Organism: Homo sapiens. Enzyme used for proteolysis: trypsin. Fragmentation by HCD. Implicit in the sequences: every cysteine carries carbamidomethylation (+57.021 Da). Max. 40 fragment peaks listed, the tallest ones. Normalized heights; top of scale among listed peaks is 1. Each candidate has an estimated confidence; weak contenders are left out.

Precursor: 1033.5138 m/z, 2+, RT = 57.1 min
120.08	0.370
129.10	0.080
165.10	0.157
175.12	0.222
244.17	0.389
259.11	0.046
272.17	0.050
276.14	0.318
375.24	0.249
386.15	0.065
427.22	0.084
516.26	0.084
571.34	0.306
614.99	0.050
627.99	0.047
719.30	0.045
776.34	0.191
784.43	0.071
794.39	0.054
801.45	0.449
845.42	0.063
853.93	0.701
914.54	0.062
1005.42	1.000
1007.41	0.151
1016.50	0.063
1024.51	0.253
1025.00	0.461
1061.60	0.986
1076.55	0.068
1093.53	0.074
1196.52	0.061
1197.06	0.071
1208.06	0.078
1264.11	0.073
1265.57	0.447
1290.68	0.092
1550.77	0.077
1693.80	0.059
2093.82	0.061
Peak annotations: [(175.12, "y1"), (375.24, "y3"), (801.45, "y7"), (914.54, "y8"), (1061.60, "y9"), (1290.68, "y11"), (1550.77, "y13"), (853.93, "y14++"), (516.26, "b4"), (776.34, "b6"), (1005.42, "b8"), (1265.57, "b10"), (784.43, "y7-NH3"), (845.42, "y14-NH3++"), (1024.51, "prec-H2O++"), (1025.00, "prec-NH3++"), (427.22, "internal-PSLE"), (120.08, "immonium F")]
ID: IMDRMENDFLPSLELSR [0.99]
PTMs: none
Calculated mass: 2064.9972 Da
Error: +7.6 ppm
Share of listed intensity explained: 71%
Protein match: Inositol polyphosphate 5-phosphatase OCRL (OCRL, Q01968)
Species: Homo sapiens
Measured neutral mass: 2065.013 Da
Residues the ladder does not order: I1-D3, M5-E6, N7-D8, P11-E14, L15-S16